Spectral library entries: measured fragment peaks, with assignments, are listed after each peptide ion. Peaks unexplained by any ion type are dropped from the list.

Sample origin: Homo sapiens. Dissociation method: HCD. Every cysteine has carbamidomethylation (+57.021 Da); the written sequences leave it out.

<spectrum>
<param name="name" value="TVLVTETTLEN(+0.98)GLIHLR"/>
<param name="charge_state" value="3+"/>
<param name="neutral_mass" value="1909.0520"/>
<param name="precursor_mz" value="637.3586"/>
<mass_to_charge>173.1290 201.1240 823.4804 708.4532 952.5247 425.2641 314.2083 185.1654 1065.6088 110.0720 538.3461 231.0981 175.1198 1166.6570 314.1357 213.1604 288.2035 203.1032 1267.6992 415.1838 185.0926 213.0879 934.5141 296.1981 215.1401 806.4589 651.4329 187.1445 251.1509 467.7641 634.3566 243.1332 332.1463 183.1135</mass_to_charge>
<relInt>100 55 46 45 36 20 19 16 13 11 11 10 10 9 9 9 8 6 6 6 6 5 5 5 5 4 4 4 4 4 4 4 3 3</relInt>
<label>"a2" "b2" "y7" "y6" "y8" "y3" "b3" "internal VL-CO" "y9" "imm H" "y4" "internal TE" "y1" "y10" "internal TET-H2O" "internal VL" "y2" "internal TT" "y11" "internal LEN(+0.98)G" "internal TT-H2O" "internal TE-H2O" "y8-H2O" "b3-H2O" "internal TL" "y7-NH3" "y5" "internal TL-CO" "internal IH" "y8-H2O++" "y11++" "internal LE" "internal TET" "b2-H2O"</label>
</spectrum>
Confidence: 99%

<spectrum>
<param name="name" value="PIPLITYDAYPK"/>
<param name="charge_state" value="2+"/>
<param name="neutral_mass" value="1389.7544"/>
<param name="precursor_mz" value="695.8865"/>
<mass_to_charge>183.1497 211.1447 970.4877 857.4030 244.1664 1180.6249 199.1808 129.1024 136.0758 478.2678 756.3646 324.2284 147.1130 226.1558 1083.5726 130.0866 227.1770 215.1384 279.0955 308.1987</mass_to_charge>
<relInt>100 56 31 30 26 21 14 14 13 13 10 5 5 4 4 4 3 2 2 2</relInt>
<label>"a2" "b2" "y8" "y7" "y2" "y10" "internal LI-CO" "y1-H2O" "imm Y" "y4" "y6" "internal IPL" "y1" "y2-H2O" "y9" "y1-NH3" "internal LI" "internal IT" "internal YD" "b3"</label>
</spectrum>
Confidence: 99%